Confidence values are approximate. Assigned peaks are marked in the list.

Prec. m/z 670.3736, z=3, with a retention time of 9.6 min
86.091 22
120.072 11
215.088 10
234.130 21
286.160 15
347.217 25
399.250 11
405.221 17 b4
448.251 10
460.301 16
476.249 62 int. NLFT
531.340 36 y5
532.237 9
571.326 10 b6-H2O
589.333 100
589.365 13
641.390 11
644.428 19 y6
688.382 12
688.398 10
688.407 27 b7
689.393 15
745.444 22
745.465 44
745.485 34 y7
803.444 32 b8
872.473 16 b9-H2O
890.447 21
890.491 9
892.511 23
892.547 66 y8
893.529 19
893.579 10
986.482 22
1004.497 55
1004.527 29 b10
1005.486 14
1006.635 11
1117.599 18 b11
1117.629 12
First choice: HGPIALVDSNLFTIALLSK (0.90)
Formula: C93H153N23O26 | Error: -18.3 ppm | Cleavages seen: 8 of 18 | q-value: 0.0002 | Species: Helicobacter pylori | Observed mass: 2008.099 Da

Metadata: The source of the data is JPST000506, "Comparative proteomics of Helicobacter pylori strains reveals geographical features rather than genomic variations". Cleavage enzyme: trypsin.